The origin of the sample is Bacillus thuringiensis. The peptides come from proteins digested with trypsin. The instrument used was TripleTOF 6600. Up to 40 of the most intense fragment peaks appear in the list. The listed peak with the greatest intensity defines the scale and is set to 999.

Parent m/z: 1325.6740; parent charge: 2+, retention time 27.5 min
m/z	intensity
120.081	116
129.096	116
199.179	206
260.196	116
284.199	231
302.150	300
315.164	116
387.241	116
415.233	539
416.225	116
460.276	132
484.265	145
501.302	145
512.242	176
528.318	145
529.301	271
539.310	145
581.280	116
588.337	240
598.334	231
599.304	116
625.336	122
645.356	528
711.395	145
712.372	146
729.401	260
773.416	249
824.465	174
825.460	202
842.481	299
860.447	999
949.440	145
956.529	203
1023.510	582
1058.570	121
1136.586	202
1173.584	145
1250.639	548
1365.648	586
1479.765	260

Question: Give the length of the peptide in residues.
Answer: Residues: 24.

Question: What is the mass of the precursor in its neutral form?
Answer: The value is 2649.333 Da, the product of (m/z − 1.00728) and 2.

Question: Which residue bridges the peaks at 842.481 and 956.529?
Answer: With a residue mass of 114.043, asparagine (N) matches the gap of 114.048.

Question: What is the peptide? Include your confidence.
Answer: IIGMLNSINTDIDNLYSQGQEAIK
Confidence: near certain, 99%

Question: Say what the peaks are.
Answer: a2 199.179, y2 260.196, b3 284.199, internal IGM 302.150, internal LNS 315.164, a4 387.241, b4 415.233, y4 460.276, b5 528.318, y5 588.337, b6-NH3 625.336, y6 645.356, b7-H2O 711.395, b7-NH3 712.372, b7 729.401, y7 773.416, b8-H2O 824.465, b8-NH3 825.460, b8 842.481, y8 860.447, b9 956.529, y9 1023.510, y10 1136.586, y11 1250.639, y12 1365.648

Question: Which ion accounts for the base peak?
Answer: The peak at m/z 860.447 is y8: the last 8 residues (SQGQEAIK), charge 1+.

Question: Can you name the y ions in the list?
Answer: y2, y4, y5, y6, y7, y8, y9, y10, y11 and y12.

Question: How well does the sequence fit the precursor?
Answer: Calculated m/z: 1325.6733; error: +0.6 ppm.

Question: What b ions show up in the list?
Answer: b3, b4, b5, b7, b8 and b9.